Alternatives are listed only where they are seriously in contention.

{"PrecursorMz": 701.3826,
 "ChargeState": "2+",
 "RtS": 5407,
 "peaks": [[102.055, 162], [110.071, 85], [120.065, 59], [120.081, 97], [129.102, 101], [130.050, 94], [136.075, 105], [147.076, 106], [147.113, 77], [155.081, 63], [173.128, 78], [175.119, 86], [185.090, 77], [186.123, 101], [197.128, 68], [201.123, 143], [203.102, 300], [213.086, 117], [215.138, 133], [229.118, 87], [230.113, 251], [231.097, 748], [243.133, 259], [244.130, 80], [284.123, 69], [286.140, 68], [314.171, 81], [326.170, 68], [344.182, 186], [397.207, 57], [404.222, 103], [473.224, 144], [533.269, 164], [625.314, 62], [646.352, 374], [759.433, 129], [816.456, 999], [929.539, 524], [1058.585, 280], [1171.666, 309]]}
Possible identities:
* TELELGILEQTR, 99%
Modified residues: none
Chemical formula: C60H104N16O22
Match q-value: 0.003
Protein match: DUF1292 domain-containing protein (GXM18_20590, A0ABX6JC28)
Position in protein: 12-23
Cleavage: one end was not made by the enzyme
Assigned peaks:
175.119 → y1+
404.222 → y3+
533.269 → y4+
646.352 → y5+
759.433 → y6+
816.456 → y7+
929.539 → y8+
1058.585 → y9+
1171.666 → y10+
231.097 → b2+
344.182 → b3+
473.224 → b4+
213.086 → b2-H2O+
326.170 → b3-H2O+
625.314 → b6-H2O+
203.102 → a2+
215.138 → int. EL-CO
230.113 → int. QT
243.133 → int. EL
102.055 → E immonium

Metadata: The sample originates from Blautia producta ATCC 27340 = DSM 2950. These conditions combined YCFA or BHI medium, different pH values and supplements (yeast extract, short-chain fatty acids or LPS). Full proteomes and low-molecular-weight fractions (after acidic or basic depletion of large proteins) were analysed by bottom-up proteomics, and two conditions were also analysed by top-down proteomics. Recorded for this sample: strain: DSM 2950; genome: CP039126; material: cells; time: exponential phase; medium: YCFA; extract: low-molecular-weight fraction, basic depletion (ACN/TEAB). The peptides come from proteins digested with trypsin. Fragmentation used: HCD.